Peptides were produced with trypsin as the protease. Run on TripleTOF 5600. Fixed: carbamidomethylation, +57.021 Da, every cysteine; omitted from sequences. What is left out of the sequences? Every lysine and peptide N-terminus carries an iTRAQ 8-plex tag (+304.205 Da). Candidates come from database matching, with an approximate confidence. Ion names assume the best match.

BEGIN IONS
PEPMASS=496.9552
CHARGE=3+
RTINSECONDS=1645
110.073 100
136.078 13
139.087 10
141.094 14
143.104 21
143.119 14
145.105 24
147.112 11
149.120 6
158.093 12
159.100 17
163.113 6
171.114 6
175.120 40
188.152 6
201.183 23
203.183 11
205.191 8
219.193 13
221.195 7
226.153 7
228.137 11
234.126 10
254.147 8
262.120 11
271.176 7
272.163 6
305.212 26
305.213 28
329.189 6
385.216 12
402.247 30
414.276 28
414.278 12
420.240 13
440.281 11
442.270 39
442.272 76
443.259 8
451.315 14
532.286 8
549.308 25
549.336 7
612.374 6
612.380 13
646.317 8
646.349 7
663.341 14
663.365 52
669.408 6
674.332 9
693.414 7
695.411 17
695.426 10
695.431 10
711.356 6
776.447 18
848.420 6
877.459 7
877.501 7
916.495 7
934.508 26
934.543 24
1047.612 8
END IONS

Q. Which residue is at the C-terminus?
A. That is arginine (R).

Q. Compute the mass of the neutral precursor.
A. A neutral mass of 1487.844 Da follows from (m/z − 1.00728) × 3.

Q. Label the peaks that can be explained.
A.
175.120: y1
402.247: y4
549.308: y5
663.365: y6
776.447: y7
877.501: y8
934.508: y9
1047.612: y10
442.272: b1
612.374: b3
158.093: y1-NH3
271.176: y2-NH3
385.216: y4-NH3
532.286: y5-NH3
916.495: y9-H2O
695.411: b4-H2O
414.276: a1
143.119: int. LG-CO
171.114: int. LG
228.137: int. LN
234.126: int. NF-CO
262.120: int. NF
272.163: int. LGT
110.073: H immonium
305.213: whole tag

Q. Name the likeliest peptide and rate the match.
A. HLGTLNFGGIR
Confidence in the match: firm, 99%
Other candidates: none

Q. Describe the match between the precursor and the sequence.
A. Expected m/z 496.9578; deviation -5.2 ppm.

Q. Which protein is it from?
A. V-type proton ATPase subunit a (ATP6V0A1, A0ABI7X4V1), residues 668 to 678.

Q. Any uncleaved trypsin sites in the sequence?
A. Count: 0.